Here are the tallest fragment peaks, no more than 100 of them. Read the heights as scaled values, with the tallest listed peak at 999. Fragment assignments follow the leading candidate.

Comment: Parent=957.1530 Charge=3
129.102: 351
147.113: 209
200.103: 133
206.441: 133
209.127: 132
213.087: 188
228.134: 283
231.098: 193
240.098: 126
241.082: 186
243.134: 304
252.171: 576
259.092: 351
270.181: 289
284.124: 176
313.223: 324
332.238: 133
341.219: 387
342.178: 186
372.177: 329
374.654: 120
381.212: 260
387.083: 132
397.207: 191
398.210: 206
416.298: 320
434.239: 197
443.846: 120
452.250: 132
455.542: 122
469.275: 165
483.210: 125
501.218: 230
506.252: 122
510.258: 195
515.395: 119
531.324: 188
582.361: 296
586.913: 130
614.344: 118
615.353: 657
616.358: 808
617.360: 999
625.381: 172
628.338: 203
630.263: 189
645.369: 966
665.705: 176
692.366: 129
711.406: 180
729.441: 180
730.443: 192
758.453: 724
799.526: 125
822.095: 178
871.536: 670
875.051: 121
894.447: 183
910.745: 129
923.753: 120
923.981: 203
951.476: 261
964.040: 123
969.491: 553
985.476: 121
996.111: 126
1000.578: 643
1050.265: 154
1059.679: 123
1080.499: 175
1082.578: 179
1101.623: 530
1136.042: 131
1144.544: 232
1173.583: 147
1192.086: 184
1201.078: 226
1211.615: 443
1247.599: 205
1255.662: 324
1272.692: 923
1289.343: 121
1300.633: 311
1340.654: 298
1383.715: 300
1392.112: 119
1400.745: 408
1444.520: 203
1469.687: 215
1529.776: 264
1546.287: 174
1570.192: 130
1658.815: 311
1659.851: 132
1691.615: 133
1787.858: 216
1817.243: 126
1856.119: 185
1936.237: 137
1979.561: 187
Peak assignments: 147.113 [y1] | 416.298 [y3] | 531.324 [y4] | 645.369 [y5] | 758.453 [y6] | 871.536 [y7] | 1000.578 [y8] | 1101.623 [y9] | 1272.692 [y11] | 1400.745 [y12] | 1529.776 [y13] | 1658.815 [y14] | 1787.858 [y15] | 894.447 [y15^2+] | 1144.544 [y19^2+] | 1201.078 [y20^2+] | 1300.633 [y22^2+] | 582.361 [b5] | 711.406 [b6] | 969.491 [b8] | 1082.578 [b9] | 1211.615 [b10] | 1340.654 [b11] | 1469.687 [b12] | 129.102 [y1-H2O] | 628.338 [y5-NH3] | 1255.662 [y11-NH3] | 1383.715 [y12-NH3] | 692.366 [y12-NH3^2+] | 1136.042 [y19-NH3^2+] | 1192.086 [y20-H2O^2+] | 951.476 [precursor-NH3^3+] | 200.103 [AQ internal] | 213.087 [TE-H2O internal] | 228.134 [IN internal] | 231.098 [TE internal] | 241.082 [EE-H2O internal] | 243.134 [LE internal] | 259.092 [EE internal] | 341.219 [LIN internal] | 372.177 [LEE internal] | 501.218 [LEEE internal]
Shortlist:
  RIAQLEEELEEEQGNTELINDRLK | 0.99
Calculated monoisotopic mass: 2868.4465 Da
Error: -3.2 ppm
Share of listed intensity explained: 55%
Backbone bonds with an ion: 18 of 23
Protein: Myosin-9 (MYH9, P35579)

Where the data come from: Species sampled: Homo sapiens. Conditions of this sample: clinical group: histologically normal; time: adult; material: natural killer cells; extract: basic reversed-phase peptide fractionation; method: basic reversed-phase fractionation, LTQ Orbitrap Elite; fraction: 20. Fragmentation method: HCD.